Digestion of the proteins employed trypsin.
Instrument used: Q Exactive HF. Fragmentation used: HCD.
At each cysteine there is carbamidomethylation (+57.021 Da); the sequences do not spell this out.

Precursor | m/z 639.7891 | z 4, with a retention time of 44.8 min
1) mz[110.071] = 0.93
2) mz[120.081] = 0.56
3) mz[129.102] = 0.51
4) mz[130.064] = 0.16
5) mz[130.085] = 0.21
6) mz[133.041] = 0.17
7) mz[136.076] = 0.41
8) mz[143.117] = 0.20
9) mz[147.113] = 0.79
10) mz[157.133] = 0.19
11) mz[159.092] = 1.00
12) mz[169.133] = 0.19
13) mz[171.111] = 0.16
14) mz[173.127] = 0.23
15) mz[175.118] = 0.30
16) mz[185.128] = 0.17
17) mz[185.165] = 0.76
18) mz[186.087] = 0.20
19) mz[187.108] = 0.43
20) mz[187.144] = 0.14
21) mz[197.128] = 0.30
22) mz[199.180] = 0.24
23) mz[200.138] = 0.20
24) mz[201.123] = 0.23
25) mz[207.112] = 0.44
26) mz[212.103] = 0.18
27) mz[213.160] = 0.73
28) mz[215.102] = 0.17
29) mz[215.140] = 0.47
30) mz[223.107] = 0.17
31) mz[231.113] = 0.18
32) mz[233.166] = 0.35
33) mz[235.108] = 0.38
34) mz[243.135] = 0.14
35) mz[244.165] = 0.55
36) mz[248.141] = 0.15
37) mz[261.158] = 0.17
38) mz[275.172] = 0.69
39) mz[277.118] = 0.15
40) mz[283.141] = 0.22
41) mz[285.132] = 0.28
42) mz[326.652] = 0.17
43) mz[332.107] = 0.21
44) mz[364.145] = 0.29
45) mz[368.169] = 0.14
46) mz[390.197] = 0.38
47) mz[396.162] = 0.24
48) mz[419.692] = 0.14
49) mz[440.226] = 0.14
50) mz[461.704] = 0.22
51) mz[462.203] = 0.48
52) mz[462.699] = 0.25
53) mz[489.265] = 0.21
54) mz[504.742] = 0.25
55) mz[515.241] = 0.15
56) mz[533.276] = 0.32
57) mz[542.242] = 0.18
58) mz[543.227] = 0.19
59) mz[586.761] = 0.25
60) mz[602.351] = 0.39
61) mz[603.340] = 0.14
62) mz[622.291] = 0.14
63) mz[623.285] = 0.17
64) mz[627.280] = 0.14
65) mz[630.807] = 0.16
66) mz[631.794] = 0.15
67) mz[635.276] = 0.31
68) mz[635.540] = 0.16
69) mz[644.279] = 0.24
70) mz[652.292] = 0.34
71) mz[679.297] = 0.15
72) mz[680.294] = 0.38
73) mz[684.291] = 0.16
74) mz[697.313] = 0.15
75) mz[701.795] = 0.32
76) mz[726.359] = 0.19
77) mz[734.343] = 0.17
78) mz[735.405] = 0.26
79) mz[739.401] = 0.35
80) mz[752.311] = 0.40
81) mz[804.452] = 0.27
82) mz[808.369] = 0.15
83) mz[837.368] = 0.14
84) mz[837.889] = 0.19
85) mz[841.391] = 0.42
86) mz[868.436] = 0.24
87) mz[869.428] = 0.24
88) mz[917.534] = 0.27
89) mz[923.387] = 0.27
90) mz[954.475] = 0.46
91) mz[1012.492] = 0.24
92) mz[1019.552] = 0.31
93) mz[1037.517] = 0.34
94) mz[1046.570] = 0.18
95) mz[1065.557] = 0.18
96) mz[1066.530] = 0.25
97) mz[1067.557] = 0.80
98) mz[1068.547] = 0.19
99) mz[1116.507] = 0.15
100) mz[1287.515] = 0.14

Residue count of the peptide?
22 residues.

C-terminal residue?
K (lysine).

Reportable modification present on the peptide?
Negative.

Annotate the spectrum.
- 147.113: y1
- 275.172: y3
- 390.197: y4
- 489.265: y5
- 602.351: y6
- 739.401: y7
- 868.436: y8
- 1012.492: y10
- 586.761: y11 2+
- 644.279: y12 2+
- 701.795: y13 2+
- 752.311: y14 2+
- 837.368: y16 2+
- 697.313: b5
- 462.203: b11 3+
- 129.102: y1-H2O
- 130.085: y1-NH3
- 200.138: y2-H2O
- 201.123: y2-NH3
- 396.162: b3-NH3
- 542.242: b4-H2O
- 543.227: b4-NH3
- 679.297: b5-H2O
- 680.294: b5-NH3
- 923.387: b7-NH3
- 461.704: b7-H2O 2+
- 684.291: b11-NH3 2+
- 248.141: a2
- 635.276: parent-H2O 4+
- 635.540: parent-NH3 4+
- 332.107: internal-TDD
- 110.071: immonium H
- 120.081: immonium F
- 133.041: immonium C(cam)
- 159.092: immonium W

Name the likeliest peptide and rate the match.
QFHFHWGITDDCGSEHLVDGAK
Conf.: 99%
Another precursor seems to contribute: IVLLDSSLEYK, charge 2, m/z 640.36; its peaks: b2 213.160, y6 726.359, y7 841.391, y8 954.475, y9 1067.557